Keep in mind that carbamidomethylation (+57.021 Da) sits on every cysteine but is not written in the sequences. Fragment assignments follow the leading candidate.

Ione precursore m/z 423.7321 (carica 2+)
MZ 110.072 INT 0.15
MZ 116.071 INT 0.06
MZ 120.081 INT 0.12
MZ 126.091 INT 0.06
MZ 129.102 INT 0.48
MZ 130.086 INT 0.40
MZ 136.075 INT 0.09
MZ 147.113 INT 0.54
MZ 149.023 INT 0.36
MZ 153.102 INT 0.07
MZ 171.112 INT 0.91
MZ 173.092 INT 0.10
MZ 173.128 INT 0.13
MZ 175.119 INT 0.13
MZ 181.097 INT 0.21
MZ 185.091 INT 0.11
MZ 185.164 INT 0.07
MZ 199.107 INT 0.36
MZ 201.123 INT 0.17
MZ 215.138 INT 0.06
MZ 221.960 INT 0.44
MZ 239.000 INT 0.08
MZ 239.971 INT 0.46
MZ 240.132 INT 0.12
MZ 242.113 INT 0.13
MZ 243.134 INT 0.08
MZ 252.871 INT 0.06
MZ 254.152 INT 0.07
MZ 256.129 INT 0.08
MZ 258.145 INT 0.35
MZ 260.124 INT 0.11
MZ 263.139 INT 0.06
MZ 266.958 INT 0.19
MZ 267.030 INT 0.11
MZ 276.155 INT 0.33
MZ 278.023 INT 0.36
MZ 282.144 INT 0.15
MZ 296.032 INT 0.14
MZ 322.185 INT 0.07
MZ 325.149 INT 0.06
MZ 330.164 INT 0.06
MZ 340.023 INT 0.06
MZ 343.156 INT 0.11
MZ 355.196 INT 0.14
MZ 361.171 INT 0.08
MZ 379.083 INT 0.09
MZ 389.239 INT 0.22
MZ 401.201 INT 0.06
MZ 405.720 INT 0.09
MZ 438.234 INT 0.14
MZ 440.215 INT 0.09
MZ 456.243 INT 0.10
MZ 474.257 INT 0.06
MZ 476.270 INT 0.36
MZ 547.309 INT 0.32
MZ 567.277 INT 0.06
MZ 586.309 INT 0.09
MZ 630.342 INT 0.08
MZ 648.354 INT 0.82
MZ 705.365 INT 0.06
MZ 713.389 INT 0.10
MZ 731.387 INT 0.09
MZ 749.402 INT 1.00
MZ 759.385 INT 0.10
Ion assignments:
m/z 129.102: y1-H2O
m/z 130.086: y1-NH3
m/z 147.113: y1
m/z 171.112: a2
m/z 173.092: int TA
m/z 173.128: int SL-CO
m/z 181.097: b2-H2O
m/z 199.107: b2
m/z 201.123: int SL
m/z 215.138: int LE-CO
m/z 242.113: int TAS-H2O
m/z 243.134: int LE
m/z 258.145: y2-H2O
m/z 260.124: int TAS
m/z 276.155: y2
m/z 282.144: b3-H2O
m/z 330.164: int SLE
m/z 361.171: int TTAS
m/z 389.239: y3
m/z 401.201: int ASLE
m/z 440.215: b5-H2O
m/z 476.270: y4
m/z 547.309: y5
m/z 630.342: y6-H2O
m/z 648.354: y6
m/z 731.387: y7-H2O
m/z 749.402: y7
Assignment: PTTASLEK
Est. probability: 99%
Alternatives: none
Modified residues: none
Matched intensity: 62%
Specificity: one end was not made by the enzyme
Residues whose order the peaks leave open: none

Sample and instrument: Proteolysis was carried out with trypsin. Setup: Q Exactive, HCD.